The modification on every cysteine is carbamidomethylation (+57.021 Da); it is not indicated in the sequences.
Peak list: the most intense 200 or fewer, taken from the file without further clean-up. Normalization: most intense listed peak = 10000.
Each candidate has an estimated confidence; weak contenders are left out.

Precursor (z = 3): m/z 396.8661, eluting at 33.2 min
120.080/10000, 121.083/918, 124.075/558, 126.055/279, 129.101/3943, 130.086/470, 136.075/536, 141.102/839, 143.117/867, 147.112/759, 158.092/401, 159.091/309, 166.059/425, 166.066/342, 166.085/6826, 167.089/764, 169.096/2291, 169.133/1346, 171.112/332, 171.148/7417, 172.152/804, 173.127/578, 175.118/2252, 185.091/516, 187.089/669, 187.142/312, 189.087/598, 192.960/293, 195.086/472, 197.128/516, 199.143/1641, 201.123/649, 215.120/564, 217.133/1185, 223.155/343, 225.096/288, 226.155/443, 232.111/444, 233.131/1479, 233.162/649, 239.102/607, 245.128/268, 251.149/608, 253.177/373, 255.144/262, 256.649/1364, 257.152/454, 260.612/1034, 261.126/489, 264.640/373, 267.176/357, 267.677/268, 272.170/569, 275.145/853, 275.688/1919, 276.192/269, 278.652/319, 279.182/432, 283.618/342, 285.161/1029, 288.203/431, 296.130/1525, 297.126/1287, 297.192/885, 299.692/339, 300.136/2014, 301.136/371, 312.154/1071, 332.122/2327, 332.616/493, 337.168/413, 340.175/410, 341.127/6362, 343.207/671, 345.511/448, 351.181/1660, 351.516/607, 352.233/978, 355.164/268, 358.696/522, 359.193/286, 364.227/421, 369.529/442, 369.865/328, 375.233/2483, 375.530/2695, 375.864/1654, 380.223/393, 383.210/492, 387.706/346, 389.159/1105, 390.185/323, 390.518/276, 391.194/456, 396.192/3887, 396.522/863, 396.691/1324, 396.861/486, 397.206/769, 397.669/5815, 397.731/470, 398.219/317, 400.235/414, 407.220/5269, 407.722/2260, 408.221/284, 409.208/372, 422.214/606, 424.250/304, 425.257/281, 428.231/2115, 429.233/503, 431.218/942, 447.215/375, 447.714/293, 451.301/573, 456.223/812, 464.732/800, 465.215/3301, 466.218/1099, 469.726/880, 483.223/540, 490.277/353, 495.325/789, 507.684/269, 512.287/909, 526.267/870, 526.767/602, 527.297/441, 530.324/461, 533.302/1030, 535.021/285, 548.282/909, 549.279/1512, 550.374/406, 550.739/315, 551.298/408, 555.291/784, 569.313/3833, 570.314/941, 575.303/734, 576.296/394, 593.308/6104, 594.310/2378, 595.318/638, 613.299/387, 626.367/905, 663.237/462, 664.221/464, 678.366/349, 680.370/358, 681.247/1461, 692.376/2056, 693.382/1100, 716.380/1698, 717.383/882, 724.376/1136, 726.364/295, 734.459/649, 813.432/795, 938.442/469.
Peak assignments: Imm-F (120.080); Imm-F isotope (121.083); y1-NH3 (158.092); y1 (175.118); b2-CH4SO (197.128); a2 (233.131); y4++ (256.649); y4++ isotope (257.152); b2 (261.126); y5++ (285.161); y2 (288.203); b3-CH4SO (312.154); y6++ (358.696); y3 (375.233); parent-CH4SO+++ (375.530); parent-CH4SO+++ isotope (375.864); parent+++ (396.861); y7++ (407.220); y7++ isotope (407.722); y7++ 2nd isotope (408.221); b4-CH4SO (409.208); y8-NH3++ (456.223); y8++ (464.732); y4 (512.287); y5-H2O (551.298); y5 (569.313); y5 isotope (570.314); b6-CH4SO (613.299); y6 (716.380); y6 isotope (717.383); y7 (813.432)
Sequences that fit:
1) M(+15.99)LDPFGHSLR	0.99
Mods: oxidation on M1 | Error: +0.6 ppm | Matched intensity: 27% | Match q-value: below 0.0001 | Protein match: Kinetochore-associated protein rod-1 (rod-1, Q20849) | Position in protein: 1582-1591 | Observed mass: 1187.576 Da | Residues whose order the peaks leave open: M1-L2

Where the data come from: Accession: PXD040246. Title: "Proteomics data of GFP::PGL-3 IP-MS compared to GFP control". Organism: Caenorhabditis elegans. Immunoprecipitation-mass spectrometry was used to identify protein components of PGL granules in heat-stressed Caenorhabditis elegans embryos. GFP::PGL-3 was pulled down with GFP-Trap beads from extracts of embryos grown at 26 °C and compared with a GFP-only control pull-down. Experimental condition: material: embryos; treatment: heat stress (26 °C); extract: GFP-Trap immunoprecipitation. The digestion used trypsin. The spectra come from Orbitrap Exploris 480, and fragmentation was by HCD.